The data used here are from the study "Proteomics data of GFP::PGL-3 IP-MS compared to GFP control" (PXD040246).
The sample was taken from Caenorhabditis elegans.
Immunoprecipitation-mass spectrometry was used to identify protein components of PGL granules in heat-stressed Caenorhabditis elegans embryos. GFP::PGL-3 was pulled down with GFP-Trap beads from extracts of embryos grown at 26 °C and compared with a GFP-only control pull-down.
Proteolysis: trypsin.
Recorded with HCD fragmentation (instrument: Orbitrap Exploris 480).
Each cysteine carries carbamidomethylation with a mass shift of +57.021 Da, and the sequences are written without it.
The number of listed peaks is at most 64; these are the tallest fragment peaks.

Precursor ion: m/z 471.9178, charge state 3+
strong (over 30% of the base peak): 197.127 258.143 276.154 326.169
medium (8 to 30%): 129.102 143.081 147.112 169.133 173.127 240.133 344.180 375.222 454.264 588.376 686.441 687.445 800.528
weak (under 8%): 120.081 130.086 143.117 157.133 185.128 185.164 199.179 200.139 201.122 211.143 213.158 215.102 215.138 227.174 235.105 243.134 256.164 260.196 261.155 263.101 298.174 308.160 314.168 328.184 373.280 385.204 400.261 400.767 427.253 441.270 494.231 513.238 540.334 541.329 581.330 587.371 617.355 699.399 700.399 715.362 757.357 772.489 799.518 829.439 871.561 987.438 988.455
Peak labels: 147.11: y1, 261.16: y2, 513.24: y4, 757.36: y6, 987.44: y8, 494.23: y8(2+), 227.17: b2, 129.10: y1-18, 130.09: y1-17, 199.18: a2
Likeliest peptide: LLSITEMLHDNK (confidence 0.90)
Modifications: none
Elemental formula: C61H104N16O20S
Monoisotopic mass: 1412.7334 Da
Precursor mass error: -1.3 ppm
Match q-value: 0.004
Protein match: NAD-dependent protein deacetylase sir-2.1 (sir-2.1, Q21921)
Taxon: Caenorhabditis elegans
Order taken from the database: S3-I4, T5-E6, M7-L8, H9-D10